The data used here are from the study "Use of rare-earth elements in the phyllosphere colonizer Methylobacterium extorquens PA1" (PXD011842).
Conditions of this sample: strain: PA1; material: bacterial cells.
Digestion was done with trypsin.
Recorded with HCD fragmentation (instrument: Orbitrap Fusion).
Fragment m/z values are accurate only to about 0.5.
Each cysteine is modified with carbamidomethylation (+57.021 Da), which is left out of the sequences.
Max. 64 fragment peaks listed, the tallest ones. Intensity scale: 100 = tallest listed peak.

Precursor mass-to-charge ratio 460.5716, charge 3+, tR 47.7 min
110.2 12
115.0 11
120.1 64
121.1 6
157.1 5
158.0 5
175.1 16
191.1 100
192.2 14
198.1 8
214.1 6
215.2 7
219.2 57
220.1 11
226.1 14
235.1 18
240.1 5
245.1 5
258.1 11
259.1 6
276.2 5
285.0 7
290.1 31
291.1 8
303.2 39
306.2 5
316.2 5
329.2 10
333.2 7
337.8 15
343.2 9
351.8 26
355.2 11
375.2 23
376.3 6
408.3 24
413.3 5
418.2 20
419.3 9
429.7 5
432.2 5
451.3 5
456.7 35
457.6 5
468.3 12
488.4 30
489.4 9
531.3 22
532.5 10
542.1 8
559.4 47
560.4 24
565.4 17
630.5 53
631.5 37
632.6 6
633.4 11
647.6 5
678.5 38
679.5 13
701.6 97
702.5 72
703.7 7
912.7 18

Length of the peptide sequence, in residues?
Residue count: 12.

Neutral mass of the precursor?
(m/z − 1.00728) × 3 = 1378.693 Da.

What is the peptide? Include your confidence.
PQEIPHFIDGAR
Match probability: 0.90
Not ruled out: none

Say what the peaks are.
y1	175.1
y3	303.2
y4	418.2
y5	531.3
y6	678.5
y7 2+	408.3
y8	912.7
y8 2+	456.7
b2	226.1
b3	355.2
b4	468.3
b5	565.4
b6 2+	351.8
y1-H2O	157.1
b4-NH3	451.3
a2	198.1
imm. H	110.2
imm. F	120.1
y6 isotope	679.5